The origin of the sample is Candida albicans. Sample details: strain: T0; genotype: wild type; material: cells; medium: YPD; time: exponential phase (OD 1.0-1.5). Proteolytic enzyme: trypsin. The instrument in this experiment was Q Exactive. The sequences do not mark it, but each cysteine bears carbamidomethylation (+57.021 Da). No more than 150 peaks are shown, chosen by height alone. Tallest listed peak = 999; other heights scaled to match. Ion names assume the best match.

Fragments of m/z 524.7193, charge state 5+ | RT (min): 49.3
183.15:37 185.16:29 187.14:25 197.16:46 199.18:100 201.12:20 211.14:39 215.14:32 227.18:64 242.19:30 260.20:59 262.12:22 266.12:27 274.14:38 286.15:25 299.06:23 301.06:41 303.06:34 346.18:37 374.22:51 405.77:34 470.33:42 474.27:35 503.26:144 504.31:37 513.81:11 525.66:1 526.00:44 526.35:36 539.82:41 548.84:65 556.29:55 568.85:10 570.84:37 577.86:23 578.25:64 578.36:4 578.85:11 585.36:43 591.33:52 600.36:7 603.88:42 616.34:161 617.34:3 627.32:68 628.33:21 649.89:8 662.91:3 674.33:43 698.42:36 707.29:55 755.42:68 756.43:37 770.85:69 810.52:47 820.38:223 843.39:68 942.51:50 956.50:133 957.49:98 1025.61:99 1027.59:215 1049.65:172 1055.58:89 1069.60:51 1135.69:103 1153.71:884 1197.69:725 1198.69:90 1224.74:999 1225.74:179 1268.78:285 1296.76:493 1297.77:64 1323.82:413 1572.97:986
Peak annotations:
| m/z | ion |
|---|---|
| 260.20 | y2 |
| 187.14 | y3++ |
| 470.33 | y4 |
| 548.84 | y10++ |
| 1153.71 | y11 |
| 1224.74 | y12 |
| 1323.82 | y13 |
| 242.19 | b2 |
| 1027.59 | b10 |
| 570.84 | b11++ |
| 1197.69 | b12 |
| 1296.76 | b13 |
| 698.42 | b14++ |
| 1135.69 | y11-H2O |
| 568.85 | y11-NH3++ |
| 603.88 | y12-H2O++ |
| 1268.78 | a13 |
| 183.15 | int(PL-CO) |
| 199.18 | int(II-CO) |
| 201.12 | int(IS) |
| 211.14 | int(PL) |
| 227.18 | int(II) |
| 1198.69 | b12 isotope |
| 1225.74 | y12 isotope |
| 1297.77 | b13 isotope |
Putative peptide: KIISSDARGVIGVVAGGGRIDKPLLK (0.90)
Formula: C116H207N35O33
Calculated monoisotopic mass: 2618.5596 Da
Precursor mass error: +0.2 ppm
Bond coverage: 11 of 25
From protein: Large ribosomal subunit protein uL2 (RPL2, A0A1D8PF08)
Species: Candida albicans
Residues whose order the peaks leave open: K1-I2, I3-V10, G17-K22, L25-K26